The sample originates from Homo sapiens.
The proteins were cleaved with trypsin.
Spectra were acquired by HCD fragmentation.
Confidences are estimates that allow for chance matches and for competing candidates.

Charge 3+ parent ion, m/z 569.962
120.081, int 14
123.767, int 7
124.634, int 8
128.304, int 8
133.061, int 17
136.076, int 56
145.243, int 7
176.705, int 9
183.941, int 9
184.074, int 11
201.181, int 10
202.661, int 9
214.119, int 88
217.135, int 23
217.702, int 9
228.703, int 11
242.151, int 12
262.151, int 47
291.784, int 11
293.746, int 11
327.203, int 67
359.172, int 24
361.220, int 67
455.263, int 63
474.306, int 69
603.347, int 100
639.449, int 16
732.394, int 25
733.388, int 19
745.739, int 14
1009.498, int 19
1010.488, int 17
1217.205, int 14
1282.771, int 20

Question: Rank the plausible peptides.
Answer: VNLQPFNYEEIVSR (prob. 0.99)

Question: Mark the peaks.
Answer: y5 at 603.347 | b2 at 214.119 | y4 at 474.306 | y3 at 361.220 | b3 at 327.203 | b4 at 455.263 | imm. Y at 136.076 | y2 at 262.151 | y6 at 732.394 | internal PFN at 359.172 | y8 at 1009.498 | imm. F at 120.081 | internal LQ at 242.151

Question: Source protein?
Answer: Epidermal growth factor-like protein 6 (EGFL6, Q8IUX8), residues 311 to 324.